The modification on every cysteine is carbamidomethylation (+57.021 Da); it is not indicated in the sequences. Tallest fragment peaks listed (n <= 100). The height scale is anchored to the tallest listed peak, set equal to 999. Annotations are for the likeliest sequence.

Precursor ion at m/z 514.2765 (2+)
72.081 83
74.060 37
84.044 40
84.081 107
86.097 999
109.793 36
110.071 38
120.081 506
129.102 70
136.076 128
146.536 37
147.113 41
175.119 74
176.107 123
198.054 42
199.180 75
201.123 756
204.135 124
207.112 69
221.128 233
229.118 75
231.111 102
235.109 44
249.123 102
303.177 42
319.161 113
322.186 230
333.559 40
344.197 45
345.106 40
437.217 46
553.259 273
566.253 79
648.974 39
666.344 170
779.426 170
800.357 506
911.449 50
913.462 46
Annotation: 147.113 is y1+ +K; 204.135 is y2+ +G; 319.161 is y3+ +D; 553.259 is y5+ +SF; 666.344 is y6+ +I; 779.426 is y7+ +I; 249.123 is b2+ +FT; 129.102 is y1-H2O+; 231.111 is b2-H2O+; 344.197 is b3-H2O+; 221.128 is a2+; 201.123 is int. IS; 207.112 is int. SF-CO; 235.109 is int. SF; 74.060 is immonium T; 84.081 is immonium K-NH3; 86.097 is immonium L/I; 120.081 is immonium F
Rank 1: FTIISFDGK
Match confidence: firm, 99%
Other possibilities: none found
PTMs: none | Elemental formula: C49H74N10O14 | Calculated mass: 1026.5386 Da | Bond coverage: 6 of 8 | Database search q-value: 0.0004 | Source protein: Hypothetical lipoprotein (Fjoh_0849, A5FLN3) | Protein positions: 191-199 | Protein's organism: Flavobacterium johnsoniae

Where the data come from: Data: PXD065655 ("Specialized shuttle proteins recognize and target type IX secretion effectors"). The sample derives from Flavobacterium johnsoniae. The sample: strain: CJ1827 (streptomycin-resistant derivative of ATCC 17061); material: cell lysate; medium: Casitone Yeast Extract (CYE); extract: anti-GFP co-immunoprecipitation after DSSO cross-linking. Protease: trypsin. Instrument = Q Exactive Plus. Peaks come from MaxQuant's processed lists, in which most multiply charged fragments are given as 1+.